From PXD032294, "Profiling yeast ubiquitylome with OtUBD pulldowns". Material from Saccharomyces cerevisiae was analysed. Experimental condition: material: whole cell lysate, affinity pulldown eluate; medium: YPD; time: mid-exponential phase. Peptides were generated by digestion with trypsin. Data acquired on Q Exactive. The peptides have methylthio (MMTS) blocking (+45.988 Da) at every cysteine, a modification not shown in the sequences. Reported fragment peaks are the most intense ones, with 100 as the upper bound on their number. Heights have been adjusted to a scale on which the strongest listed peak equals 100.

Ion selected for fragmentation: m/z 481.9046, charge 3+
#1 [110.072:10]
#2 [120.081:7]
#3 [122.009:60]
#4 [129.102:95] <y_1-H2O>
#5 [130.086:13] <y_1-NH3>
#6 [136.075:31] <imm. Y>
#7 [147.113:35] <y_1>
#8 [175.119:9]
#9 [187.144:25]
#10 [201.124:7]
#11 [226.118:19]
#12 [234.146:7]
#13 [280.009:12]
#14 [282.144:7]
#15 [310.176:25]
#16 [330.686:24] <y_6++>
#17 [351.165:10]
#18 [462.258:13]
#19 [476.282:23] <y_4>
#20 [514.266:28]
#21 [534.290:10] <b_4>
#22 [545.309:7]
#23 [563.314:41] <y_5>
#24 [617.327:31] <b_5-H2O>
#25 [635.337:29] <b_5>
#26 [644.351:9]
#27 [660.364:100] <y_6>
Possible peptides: {"KLYETCPSSNKK": 0.99}
Formula: C61H102N16O20S2
Intensity explained: 63%
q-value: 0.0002
Observed mass: 1442.692 Da
Order taken from the database: K1-E4, S9-K11